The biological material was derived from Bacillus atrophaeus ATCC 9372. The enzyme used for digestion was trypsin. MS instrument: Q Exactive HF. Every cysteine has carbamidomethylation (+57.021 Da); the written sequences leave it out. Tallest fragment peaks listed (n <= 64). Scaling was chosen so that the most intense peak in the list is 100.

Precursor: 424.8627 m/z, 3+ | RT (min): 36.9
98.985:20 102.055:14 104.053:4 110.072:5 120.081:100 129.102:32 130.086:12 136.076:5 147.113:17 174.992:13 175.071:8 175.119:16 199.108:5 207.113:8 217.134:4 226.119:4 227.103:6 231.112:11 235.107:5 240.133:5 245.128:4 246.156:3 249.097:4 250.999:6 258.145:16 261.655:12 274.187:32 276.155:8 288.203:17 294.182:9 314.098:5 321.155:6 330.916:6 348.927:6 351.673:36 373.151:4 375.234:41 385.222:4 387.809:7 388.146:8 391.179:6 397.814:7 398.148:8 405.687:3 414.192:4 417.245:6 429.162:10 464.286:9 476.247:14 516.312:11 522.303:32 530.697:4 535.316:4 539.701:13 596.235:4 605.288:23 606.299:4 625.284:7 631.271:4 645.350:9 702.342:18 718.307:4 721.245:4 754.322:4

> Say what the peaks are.
147.113: y1
276.155: y2
391.179: y3
625.284: y5
754.322: y6
129.102: y1-H2O
130.086: y1-NH3
258.145: y2-H2O
373.151: b3-H2O
631.271: b5-NH3
718.307: b6-NH3
102.055: Imm-E
120.081: Imm-F

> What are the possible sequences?
QFDKESFDEK
Reliability: 99%